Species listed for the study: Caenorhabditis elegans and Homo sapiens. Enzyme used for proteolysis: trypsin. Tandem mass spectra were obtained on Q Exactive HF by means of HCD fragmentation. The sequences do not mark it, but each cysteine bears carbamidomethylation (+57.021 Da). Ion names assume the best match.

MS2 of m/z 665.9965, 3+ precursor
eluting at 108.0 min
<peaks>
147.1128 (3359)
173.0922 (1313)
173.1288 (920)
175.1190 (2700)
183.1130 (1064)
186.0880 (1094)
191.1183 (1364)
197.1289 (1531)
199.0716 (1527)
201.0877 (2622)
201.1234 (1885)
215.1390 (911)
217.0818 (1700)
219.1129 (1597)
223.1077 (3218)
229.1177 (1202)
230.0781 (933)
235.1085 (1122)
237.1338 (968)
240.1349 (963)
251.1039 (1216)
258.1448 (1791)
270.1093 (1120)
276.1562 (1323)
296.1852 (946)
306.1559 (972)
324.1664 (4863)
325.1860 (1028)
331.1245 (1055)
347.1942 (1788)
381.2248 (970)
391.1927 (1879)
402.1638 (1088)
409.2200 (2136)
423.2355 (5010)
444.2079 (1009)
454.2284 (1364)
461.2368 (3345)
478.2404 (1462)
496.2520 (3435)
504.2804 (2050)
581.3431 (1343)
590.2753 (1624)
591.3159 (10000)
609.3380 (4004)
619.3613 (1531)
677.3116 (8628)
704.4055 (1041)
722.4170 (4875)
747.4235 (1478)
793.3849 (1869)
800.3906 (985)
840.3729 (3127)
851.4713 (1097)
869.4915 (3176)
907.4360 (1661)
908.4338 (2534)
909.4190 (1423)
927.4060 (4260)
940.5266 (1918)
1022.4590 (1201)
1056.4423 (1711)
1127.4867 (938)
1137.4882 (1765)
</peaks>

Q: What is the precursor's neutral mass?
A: 1994.968 Da [(m/z − 1.00728) × 3].

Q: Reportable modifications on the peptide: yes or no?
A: No, none to report.

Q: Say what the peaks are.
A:
y6 677.3116
b7 722.4170
y8 927.4060
b6 609.3380
b5 496.2520
y1 147.1128
y4 461.2368
int. SY-28 223.1077
b8 869.4915
y7 840.3729
int. AE 201.0877
b4 409.2200
b9 940.5266
int. SI 201.1234
y2-18 258.1448
y3 347.1942
y9 1056.4423
int. ES 217.0818
y5 590.2753
int. FA 219.1129
int. ES-18 199.0716
b5-18 478.2404
int. FA-28 191.1183
a6 581.3431
y2 276.1562
int. AE-28 173.0922
int. SY 251.1039
b8-18 851.4713
int. NA 186.0880
int. SENA 402.1638
int. SI-18 183.1130
int. SEN 331.1245
b7-18 704.4055
y4-17 444.2079
a4 381.2248
y10 1127.4867
int. SI-28 173.1288

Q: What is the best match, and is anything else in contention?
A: SALHSILFAESYSENAEK, 0.98

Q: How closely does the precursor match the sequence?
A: Using the theoretical m/z of 665.9935, one obtains an error of +4.6 ppm.